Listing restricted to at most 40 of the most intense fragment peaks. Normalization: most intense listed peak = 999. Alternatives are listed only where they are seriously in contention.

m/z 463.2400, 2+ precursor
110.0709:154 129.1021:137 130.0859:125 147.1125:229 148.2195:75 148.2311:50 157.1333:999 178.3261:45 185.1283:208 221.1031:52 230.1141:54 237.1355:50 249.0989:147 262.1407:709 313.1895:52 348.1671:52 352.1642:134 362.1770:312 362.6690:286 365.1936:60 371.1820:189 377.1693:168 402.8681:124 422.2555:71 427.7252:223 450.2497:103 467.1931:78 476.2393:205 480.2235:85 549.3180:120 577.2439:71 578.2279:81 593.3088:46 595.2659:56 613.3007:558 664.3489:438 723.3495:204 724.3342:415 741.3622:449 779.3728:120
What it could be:
* AIQHVDDK (0.99)
Mods: none; Formula: C39H64N12O14; Precursor error: -1.1 ppm; Share of listed intensity explained: 89%; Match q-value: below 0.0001; Specificity: one end was not made by the enzyme; Order taken from the database: none
Peak assignments: 147.11 (y1 +K), 262.14 (y2 +D), 377.17 (y3 +D), 476.24 (y4 +V), 613.30 (y5 +H), 741.36 (y6 +Q), 371.18 (y6 2+), 427.73 (y7 2+ +I), 185.13 (b2 +AI), 313.19 (b3 +Q), 450.25 (b4 +H), 549.32 (b5 +V), 664.35 (b6 +D), 779.37 (b7 +D), 129.10 (y1-H2O), 130.09 (y1-NH3), 723.35 (y6-H2O), 724.33 (y6-NH3), 362.18 (y6-H2O 2+), 362.67 (y6-NH3 2+), 157.13 (a2), 422.26 (a4), 237.14 (int. HV), 352.16 (int. HVD), 365.19 (int. QHV), 467.19 (int. HVDD), 480.22 (int. QHVD), 110.07 (Imm-H)

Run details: Species in the dataset: Yarrowia lipolytica and Rhodotorula toruloides. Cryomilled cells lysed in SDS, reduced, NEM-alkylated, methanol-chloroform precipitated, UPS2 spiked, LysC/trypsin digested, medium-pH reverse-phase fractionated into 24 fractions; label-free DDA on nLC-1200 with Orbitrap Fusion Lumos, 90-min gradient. Sample conditions: strain: IFO0880; material: cells; method: label-free data-dependent acquisition, Orbitrap Fusion Lumos. The protein sample was treated with trypsin for digestion. Frag. method: HCD.